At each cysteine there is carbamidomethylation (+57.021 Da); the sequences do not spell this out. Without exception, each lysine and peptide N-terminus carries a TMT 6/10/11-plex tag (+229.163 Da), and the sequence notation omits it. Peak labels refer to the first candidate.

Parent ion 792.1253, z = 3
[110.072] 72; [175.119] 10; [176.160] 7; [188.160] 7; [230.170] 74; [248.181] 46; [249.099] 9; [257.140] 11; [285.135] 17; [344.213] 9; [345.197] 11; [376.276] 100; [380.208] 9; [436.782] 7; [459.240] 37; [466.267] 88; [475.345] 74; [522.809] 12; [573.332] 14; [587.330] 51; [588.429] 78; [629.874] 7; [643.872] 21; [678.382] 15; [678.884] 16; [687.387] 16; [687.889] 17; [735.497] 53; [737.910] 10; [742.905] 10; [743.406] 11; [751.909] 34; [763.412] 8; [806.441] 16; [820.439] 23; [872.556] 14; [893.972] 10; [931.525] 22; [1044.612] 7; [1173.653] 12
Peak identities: 376.276 y1, 475.345 y2, 588.429 y3, 735.497 y4, 872.556 y5, 436.782 y5^2+, 344.213 b1, 459.240 b2, 931.525 b4, 466.267 b4^2+, 1044.612 b5, 522.809 b5^2+, 1173.653 b6, 587.330 b6^2+, 643.872 b7^2+, 687.387 b8^2+, 751.909 b9^2+, 820.439 b10^2+, 893.972 b11^2+, 678.382 b8-18^2+, 742.905 b9-18^2+, 257.140 int. HF-28, 285.135 int. HF, 110.072 imm(H), 230.170 tag ion, 678.884 b8-18^2+ iso1, 687.889 b8^2+ iso1, 743.406 b9-18^2+ iso1
Best candidate: NDKDIELSEHFLVK, very strong, 99%
Mods: only the fixed ones; Theoretical neutral mass: 2373.3512 Da; Error: +1.2 ppm; Explained intensity: 86%; Bond coverage: 12 of 13; Species: Mus musculus; Residues whose order the peaks leave open: K3-D4

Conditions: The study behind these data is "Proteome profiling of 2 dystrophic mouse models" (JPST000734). The sample was sourced from Mus musculus. Proteome profiling of tibialis anterior muscle from wild-type C57BL/6 mice and two dystrophin-deficient Duchenne muscular dystrophy models (mdx and mdx52) at three ages, with three mice per group. Each age was analysed as one TMT10 set containing all three genotypes, then fractionated by peptide isoelectric focusing. Experimental condition: strain: C57BL/6 background; material: tibialis anterior muscle; health: mixed: healthy and Duchenne muscular dystrophy models; time: 16 weeks of age; multiplexed genotypes: wild type, mdx, mdx52 (3 mice each); fraction: IEF fraction 70. Proteins were proteolysed with trypsin. The peptide ions were fragmented by HCD; the mass spectrometer was Q Exactive.